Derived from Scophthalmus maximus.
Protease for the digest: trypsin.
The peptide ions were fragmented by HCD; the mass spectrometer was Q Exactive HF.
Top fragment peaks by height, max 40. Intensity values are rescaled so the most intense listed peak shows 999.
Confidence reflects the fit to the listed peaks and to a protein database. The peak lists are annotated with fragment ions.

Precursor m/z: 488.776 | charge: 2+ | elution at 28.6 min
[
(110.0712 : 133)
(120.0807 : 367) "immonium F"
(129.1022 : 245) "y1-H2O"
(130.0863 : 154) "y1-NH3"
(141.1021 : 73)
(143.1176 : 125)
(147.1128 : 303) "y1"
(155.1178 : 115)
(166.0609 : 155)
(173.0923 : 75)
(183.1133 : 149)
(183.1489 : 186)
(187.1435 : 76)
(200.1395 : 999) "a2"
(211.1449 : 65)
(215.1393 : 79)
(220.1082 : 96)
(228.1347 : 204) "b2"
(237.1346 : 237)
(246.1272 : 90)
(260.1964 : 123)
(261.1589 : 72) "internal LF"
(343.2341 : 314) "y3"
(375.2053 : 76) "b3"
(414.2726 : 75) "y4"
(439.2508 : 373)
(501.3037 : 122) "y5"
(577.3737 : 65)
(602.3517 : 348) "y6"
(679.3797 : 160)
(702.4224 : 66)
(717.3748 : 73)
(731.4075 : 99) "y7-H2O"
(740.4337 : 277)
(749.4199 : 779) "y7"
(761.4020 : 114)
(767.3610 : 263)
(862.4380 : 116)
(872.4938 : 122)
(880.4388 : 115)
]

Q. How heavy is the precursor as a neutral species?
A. (m/z − 1.00728) × 2 = 975.537 Da.

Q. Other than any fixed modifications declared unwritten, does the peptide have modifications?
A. No modifications to list.

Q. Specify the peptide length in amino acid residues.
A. 9 residues.

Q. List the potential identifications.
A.
- NLFTSAPVK (prob. 99%)

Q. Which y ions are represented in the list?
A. y1, y3, y4, y5, y6 and y7.

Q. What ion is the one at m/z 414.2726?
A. m/z 414.2726 is labelled y4, which refers to the last 4 residues (APVK), charge 1+.

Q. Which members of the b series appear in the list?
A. b2 and b3.

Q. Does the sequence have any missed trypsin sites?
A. Zero.